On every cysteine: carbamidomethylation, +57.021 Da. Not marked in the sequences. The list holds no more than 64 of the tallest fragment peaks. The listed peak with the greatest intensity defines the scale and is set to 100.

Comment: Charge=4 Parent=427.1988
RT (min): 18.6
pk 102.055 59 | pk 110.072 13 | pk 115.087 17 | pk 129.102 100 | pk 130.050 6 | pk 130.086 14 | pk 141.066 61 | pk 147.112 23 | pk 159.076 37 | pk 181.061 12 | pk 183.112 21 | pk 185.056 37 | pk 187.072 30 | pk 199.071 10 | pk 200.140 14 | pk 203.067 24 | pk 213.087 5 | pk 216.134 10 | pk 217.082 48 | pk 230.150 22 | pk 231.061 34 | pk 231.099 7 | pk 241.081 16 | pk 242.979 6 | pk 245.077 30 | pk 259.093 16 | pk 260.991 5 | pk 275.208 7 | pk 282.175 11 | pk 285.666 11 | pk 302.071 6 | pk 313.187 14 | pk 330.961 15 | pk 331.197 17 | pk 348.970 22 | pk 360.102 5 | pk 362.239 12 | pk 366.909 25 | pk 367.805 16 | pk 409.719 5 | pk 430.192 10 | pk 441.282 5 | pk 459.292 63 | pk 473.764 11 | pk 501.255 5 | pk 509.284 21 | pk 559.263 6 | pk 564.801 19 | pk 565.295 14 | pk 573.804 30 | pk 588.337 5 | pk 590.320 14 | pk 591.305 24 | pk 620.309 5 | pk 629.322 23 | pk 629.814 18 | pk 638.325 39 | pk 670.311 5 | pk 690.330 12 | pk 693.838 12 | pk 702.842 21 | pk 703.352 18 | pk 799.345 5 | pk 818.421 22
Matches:
* ADDEEEAKTEEPSKK [99%]
Calculated mass: 1704.7690 Da | Precursor mass error: -1.7 ppm | Matched intensity: 51% | Bond coverage: 12 of 14 | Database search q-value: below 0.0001 | Observed mass: 1704.766 Da | Stretches of unproven order: A1-D2, T9-E10
Matched peaks: 102.055 immonium E | 129.102 y(1)-H2O | 130.086 y(1)-NH3 | 147.112 y(1) | 159.076 a(2) | 187.072 b(2) | 230.150 y(4)++ | 275.208 y(2) | 285.666 y(5)-H2O++ | 313.187 PSK internal | 360.102 DDE internal | 362.239 y(3) | 409.719 y(7)++ | 441.282 y(4)-H2O | 459.292 y(4) | 473.764 y(8)++ | 509.284 y(9)++ | 564.801 y(10)-H2O++ | 565.295 y(10)-NH3++ | 573.804 y(10)++ | 588.337 y(5) | 629.322 y(11)-H2O++ | 629.814 y(11)-NH3++ | 638.325 y(11)++ | 693.838 y(12)-H2O++ | 702.842 y(12)++ | 818.421 y(7)

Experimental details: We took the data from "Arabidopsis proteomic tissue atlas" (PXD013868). In terms of species, the sample is from Arabidopsis thaliana. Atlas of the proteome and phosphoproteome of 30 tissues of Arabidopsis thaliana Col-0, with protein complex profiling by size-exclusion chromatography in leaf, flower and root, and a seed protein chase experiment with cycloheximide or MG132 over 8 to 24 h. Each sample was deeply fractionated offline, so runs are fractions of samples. Conditions of this sample: strain: Columbia-0; genotype: wild type. The enzyme used for digestion was trypsin. Note that the data were acquired on Q Exactive HF with HCD fragmentation.